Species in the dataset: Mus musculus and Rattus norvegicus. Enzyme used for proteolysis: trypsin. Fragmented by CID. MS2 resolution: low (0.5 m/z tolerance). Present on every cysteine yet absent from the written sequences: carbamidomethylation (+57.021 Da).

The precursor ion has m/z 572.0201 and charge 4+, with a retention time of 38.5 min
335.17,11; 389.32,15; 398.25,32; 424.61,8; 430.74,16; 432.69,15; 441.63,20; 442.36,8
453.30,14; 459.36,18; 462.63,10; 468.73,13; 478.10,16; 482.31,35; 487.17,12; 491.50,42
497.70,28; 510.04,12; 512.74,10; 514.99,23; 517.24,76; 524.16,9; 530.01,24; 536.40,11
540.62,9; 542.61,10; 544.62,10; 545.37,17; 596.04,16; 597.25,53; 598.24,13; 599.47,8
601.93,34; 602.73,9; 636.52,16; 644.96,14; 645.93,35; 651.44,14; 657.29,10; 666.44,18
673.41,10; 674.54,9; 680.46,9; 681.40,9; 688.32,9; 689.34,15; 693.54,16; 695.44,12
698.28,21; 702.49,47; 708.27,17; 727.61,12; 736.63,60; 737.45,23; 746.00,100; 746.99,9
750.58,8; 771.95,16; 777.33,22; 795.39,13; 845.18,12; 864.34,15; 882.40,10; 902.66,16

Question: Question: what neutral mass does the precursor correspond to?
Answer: That works out to 2284.051 Da: (m/z − 1.00728) × 4.

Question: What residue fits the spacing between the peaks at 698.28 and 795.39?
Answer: The residue matching the gap of 97.11 is proline (P), residue mass 97.05.

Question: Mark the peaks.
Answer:
m/z 335.17: y2 +CR
m/z 482.31: y3 +F
m/z 597.25: y4 +D
m/z 698.28: y5 +T
m/z 795.39: y6 +P
m/z 398.25: y6(2+)
m/z 882.40: y7 +S
m/z 453.30: b4
m/z 645.93: b11(2+)
m/z 702.49: b12(2+) +I
m/z 746.00: b13(2+) +S
m/z 845.18: b15(2+) +PT
m/z 902.66: b16(2+) +D
m/z 598.24: y4 M+1

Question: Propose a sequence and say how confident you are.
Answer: SDLHEVKQEHSISPTDFCR (confidence 99%)

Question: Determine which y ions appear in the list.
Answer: y2, y3, y4, y5, y6 and y7.

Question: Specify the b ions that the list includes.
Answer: b4, b11, b12, b13, b15 and b16.

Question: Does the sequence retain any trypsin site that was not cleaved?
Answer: Yes: after K7 (1 in all).

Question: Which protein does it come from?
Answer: Mitochondrial Rho GTPase 1 (Rhot1, Q8BG51, Mus musculus), residues 542 to 560.